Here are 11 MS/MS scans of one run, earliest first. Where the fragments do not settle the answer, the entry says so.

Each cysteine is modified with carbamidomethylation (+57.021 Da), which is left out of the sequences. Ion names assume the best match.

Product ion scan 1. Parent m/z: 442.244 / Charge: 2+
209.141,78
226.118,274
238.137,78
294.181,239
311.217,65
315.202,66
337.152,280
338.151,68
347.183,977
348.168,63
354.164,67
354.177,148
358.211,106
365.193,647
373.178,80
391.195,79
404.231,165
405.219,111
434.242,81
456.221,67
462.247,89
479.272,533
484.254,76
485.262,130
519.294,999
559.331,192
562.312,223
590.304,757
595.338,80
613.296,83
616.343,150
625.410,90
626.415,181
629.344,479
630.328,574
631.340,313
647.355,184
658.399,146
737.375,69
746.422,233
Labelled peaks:
a2	209.141
int. QP	226.118
y2	294.181
b3-H2O	347.183
b3-NH3	348.168
int. QPQ	354.177
b3	365.193
y3-H2O	404.231
b4	462.247
y4	519.294
a5	562.312
b5	590.304
y5-NH3	630.328
y5	647.355
b6	737.375
y6	746.422
Possible sequences:
#1 HVQPQFK: 0.99
Modified residues: none
Intensity explained: 61%

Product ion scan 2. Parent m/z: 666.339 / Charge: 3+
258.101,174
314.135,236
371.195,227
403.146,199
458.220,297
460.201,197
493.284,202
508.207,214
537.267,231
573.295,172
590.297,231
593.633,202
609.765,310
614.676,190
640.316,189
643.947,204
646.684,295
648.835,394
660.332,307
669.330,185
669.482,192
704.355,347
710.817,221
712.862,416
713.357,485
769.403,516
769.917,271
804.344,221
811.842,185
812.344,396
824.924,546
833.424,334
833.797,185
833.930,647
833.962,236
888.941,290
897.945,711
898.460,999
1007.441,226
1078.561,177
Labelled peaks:
b3-H2O	314.135
int. EQL	371.195
b4	460.201
b5	573.295
y11-NH3++	640.316
y11++	648.835
parent-H2O+++	660.332
y12-NH3++	704.355
y12++	712.862
y13++	769.403
y14-NH3++	824.924
y14++	833.424
y14++ M+1	833.930
y15-H2O++	888.941
y15++	897.945
y9-H2O	1078.561
Possible sequences:
#1 TTEQLQAEEDKVNHLNK: 0.90
Modified residues: none
Intensity explained: 47%

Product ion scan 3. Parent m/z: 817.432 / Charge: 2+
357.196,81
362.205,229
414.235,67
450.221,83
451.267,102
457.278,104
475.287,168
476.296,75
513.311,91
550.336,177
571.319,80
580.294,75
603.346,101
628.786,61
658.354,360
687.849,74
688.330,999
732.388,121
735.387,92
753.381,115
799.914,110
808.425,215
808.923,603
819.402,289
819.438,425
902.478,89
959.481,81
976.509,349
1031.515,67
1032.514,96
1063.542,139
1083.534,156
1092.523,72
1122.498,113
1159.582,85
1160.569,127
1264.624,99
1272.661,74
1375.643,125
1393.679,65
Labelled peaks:
y3	362.205
b4	457.278
y4	475.287
b5	571.319
b10++	580.294
y5	603.346
b6	658.354
y12-NH3++	688.330
y6	732.388
y13++	753.381
parent-H2O++	808.425
parent-NH3++	808.923
b8	902.478
y8-NH3	959.481
y8	976.509
b9	1031.515
y9	1063.542
b10	1159.582
y10-NH3	1160.569
y11	1264.624
b11	1272.661
y12-NH3	1375.643
Possible sequences:
#1 KLQSNSPFEQINTK: 0.99
Modified residues: none
Intensity explained: 66%

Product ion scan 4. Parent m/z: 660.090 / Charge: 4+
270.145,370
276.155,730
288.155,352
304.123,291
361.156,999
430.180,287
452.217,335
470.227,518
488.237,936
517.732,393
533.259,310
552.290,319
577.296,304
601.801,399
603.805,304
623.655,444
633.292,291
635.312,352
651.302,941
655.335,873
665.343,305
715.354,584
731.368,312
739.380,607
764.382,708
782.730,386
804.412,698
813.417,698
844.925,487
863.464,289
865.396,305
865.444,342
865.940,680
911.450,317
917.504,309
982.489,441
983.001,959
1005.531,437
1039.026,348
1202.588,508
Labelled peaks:
b3-H2O	270.145
y2	276.155
b3	288.155
int. LSC	361.156
b4-H2O	430.180
y4-H2O	470.227
y4	488.237
y14+++	577.296
y10++	601.801
y5-H2O	633.292
y5	651.302
y16+++	655.335
int. PGHFIY	715.354
y6	764.382
y14++	865.444
y14++ M+1	865.940
y7	911.450
y16++	982.489
y17++	1039.026
y10	1202.588
Possible sequences:
#1 SLSCLLPHHYVKPGHFIYPDEK: 0.90
Modified residues: only the fixed ones
Intensity explained: 56%

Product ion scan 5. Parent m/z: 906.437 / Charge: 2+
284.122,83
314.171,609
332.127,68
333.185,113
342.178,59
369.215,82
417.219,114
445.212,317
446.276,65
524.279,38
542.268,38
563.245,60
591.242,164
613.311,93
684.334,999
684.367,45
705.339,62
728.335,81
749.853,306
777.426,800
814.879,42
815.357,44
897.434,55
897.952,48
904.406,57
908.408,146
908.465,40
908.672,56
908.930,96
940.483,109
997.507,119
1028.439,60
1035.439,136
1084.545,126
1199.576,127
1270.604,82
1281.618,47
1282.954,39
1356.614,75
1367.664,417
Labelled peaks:
int. PAD	284.122
b3	314.171
int. AEM	332.127
y3	333.185
a4	417.219
b4	445.212
y4	446.276
b5	542.268
int. PADSGY	591.242
b6	613.311
y13++	684.334
b7	728.335
y14++	749.853
y7	777.426
b8	815.357
parent-H2O++	897.434
y8	940.483
y9	997.507
b10	1035.439
y10	1084.545
y11	1199.576
y12	1270.604
y13	1367.664
Possible sequences:
#1 LAEMPADSGYPAYLGTR: 0.99
Modified residues: none
Intensity explained: 83%
Apparently also in the isolation window: ANGVISAAVCYTGDVADK/2 at m/z 905.94, with b4 342.178, b8 684.367, y7 705.339, y9 1028.439, y13 1356.614

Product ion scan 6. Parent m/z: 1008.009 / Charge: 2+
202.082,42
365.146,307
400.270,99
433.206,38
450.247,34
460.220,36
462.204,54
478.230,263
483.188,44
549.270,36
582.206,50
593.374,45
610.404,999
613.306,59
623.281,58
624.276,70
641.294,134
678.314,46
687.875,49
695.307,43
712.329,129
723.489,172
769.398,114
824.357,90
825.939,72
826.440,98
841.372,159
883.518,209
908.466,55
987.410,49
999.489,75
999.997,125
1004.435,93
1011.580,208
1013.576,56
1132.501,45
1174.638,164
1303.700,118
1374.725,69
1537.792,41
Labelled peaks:
b2	202.082
b3	365.146
y3	400.270
b4-H2O	460.220
b4	478.230
y5-NH3	593.374
y5	610.404
b5-H2O	623.281
b5-NH3	624.276
b5	641.294
y11++	687.875
b6-NH3	695.307
b6	712.329
y6	723.489
y12++	769.398
b7-NH3	824.357
y13++	825.939
y13++ M+1	826.440
b7	841.372
y7	883.518
b8-NH3	987.410
parent-NH3++	999.489
parent-NH3++ M+1	999.997
b8	1004.435
y8	1011.580
b9	1132.501
y9	1174.638
y10	1303.700
y11	1374.725
y12	1537.792
Possible sequences:
#1 SNYLYAEYQCIPLRPK: 0.99
Modified residues: only the fixed ones
Intensity explained: 90%

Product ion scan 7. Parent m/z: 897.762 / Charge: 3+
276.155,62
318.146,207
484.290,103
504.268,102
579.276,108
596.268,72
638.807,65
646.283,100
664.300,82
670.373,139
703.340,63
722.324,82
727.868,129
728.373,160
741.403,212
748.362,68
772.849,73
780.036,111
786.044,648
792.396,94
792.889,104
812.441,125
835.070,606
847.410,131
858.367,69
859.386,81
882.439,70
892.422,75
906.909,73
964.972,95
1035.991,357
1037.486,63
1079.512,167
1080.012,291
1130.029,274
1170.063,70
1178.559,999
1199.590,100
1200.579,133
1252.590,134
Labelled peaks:
b3-H2O	318.146
y4	484.290
y5	670.373
y6	741.403
y22+++	786.044
y7	812.441
y23+++	835.070
y16++	882.439
y19++	1035.991
y20++	1079.512
y20++ M+1	1080.012
y21++	1130.029
y22-NH3++	1170.063
y22++	1178.559
y11	1199.590
Possible sequences:
#1 STFPTSGSYAGHWLGDNTAAWSHIK: 0.90
Modified residues: none
Intensity explained: 65%

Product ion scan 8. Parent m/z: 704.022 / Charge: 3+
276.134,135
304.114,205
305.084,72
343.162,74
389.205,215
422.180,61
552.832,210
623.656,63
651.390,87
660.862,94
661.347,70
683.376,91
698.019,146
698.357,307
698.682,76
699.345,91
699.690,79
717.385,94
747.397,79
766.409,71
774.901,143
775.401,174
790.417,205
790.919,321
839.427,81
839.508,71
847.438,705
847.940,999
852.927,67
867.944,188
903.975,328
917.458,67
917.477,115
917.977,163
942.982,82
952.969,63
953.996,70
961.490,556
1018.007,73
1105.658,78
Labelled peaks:
b3	304.114
int. DIN	343.162
y9++	552.832
y5	651.390
parent-H2O+++	698.019
parent-NH3+++	698.357
y6	766.409
y13++	790.417
y13++ M+1	790.919
y14++	847.438
y14++ M+1	847.940
y15++	903.975
y16-NH3++	952.969
y16++	961.490
Possible sequences:
#1 STDINSEQMPLKDFIMIK: 0.90
Modified residues: none
Intensity explained: 62%
Protein match: Progesterone-induced-blocking factor 1 (XAT740_LOCUS17919, A0A814NJ00)

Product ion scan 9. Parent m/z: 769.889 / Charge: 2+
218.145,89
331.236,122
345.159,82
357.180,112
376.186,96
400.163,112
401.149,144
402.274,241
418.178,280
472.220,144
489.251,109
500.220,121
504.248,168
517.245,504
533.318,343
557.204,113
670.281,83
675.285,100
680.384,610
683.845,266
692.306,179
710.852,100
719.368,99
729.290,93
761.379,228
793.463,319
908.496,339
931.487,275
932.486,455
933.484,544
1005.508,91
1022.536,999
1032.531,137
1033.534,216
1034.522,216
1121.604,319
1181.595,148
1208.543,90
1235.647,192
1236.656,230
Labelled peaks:
y3	331.236
int. MNV	345.159
int. DIF	376.186
b4-H2O	400.163
b4-NH3	401.149
y4	402.274
b4	418.178
a5	489.251
b5-NH3	500.220
b5	517.245
y5	533.318
y6	680.384
y12++	683.845
y13-NH3++	710.852
y13++	719.368
b7-NH3	729.290
parent-NH3++	761.379
y7	793.463
y8	908.496
y9-NH3	1005.508
y9	1022.536
y10	1121.604
b11	1208.543
y11	1235.647
y11 M+1	1236.656
Possible sequences:
#1 TAMNVNDIFMAIAK: 0.99
Modified residues: none
Intensity explained: 67%

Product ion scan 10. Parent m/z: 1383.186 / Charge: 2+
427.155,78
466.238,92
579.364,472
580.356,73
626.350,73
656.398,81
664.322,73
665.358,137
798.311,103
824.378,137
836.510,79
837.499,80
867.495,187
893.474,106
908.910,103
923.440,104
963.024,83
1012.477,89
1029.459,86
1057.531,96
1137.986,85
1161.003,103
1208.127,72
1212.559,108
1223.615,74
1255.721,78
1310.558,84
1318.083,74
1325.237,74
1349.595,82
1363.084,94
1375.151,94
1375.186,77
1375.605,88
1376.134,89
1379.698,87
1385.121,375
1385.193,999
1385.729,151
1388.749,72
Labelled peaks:
y5	579.364
b6	665.358
y8	836.510
b8	893.474
b11	1223.615
y14	1379.698
Possible sequences:
#1 LTAHEIIDQMAYGGGWDAGVTPPIPR: 0.60

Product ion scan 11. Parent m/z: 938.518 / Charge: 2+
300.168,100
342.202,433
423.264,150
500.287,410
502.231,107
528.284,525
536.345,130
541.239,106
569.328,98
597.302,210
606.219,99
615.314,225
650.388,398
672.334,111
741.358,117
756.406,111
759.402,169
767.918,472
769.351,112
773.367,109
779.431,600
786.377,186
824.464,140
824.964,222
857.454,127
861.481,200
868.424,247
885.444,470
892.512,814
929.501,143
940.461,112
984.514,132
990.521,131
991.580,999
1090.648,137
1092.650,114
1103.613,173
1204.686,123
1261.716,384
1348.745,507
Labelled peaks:
int. LW	300.168
b3	342.202
y3	423.264
a4	500.287
int. DLWS	502.231
b4	528.284
y4	536.345
b5-H2O	597.302
b5	615.314
y5	650.388
b6	672.334
y13-NH3++	759.402
y13++	767.918
b7-NH3	769.351
y6	779.431
b7	786.377
y14++	824.464
y14++ M+1	824.964
a8	857.454
b8-NH3	868.424
b8	885.444
y7	892.512
parent-H2O++	929.501
b9	984.514
y8	991.580
y9	1090.648
y10	1204.686
y11	1261.716
y12	1348.745
Possible sequences:
#1 IDLWSGNVVLENLYLK: 0.99
Modified residues: none
Intensity explained: 87%

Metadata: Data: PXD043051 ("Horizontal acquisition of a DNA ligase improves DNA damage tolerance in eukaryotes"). The sample is from Adineta vaga. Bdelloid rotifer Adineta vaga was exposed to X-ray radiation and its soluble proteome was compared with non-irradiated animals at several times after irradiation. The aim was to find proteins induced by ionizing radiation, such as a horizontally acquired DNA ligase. Sample conditions: material: whole animal soluble protein extract. Digestion enzyme: trypsin. Data acquired on timsTOF Pro.